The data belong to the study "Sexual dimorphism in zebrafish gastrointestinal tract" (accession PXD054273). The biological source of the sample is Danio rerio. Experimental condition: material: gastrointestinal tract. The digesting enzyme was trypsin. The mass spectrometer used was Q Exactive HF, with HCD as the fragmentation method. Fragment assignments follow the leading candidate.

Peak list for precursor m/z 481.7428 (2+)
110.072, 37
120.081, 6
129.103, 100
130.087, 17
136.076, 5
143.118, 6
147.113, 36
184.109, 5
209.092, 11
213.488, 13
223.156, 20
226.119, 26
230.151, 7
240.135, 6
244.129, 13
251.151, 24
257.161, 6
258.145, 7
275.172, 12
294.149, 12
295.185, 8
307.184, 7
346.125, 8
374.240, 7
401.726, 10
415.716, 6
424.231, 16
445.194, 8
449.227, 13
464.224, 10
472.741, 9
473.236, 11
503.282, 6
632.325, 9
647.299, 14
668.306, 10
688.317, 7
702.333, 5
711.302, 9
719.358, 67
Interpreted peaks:
y1 147.11
y2 275.17
y4 503.28
y5 632.33
y6 719.36
y7 2+ 424.23
b2 244.13
b6 688.32
y1-H2O 129.10
y1-NH3 130.09
y2-H2O 257.16
y2-NH3 258.15
y6-NH3 702.33
y7-NH3 2+ 415.72
b2-H2O 226.12
p-H2O 2+ 472.74
p-NH3 2+ 473.24
internal SEDL 445.19
Top candidate: DKSEDLQK
Estimated confidence: 99%
Modified residues: none
Mass error: -0.6 ppm
Share of listed intensity explained: 59%
Bond coverage: 6 of 7
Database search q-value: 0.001
From protein: Zgc:123046 (ro60, Q32PV8)
Residues: 213-220
Organism: Danio rerio
Precursor neutral mass: 961.471 Da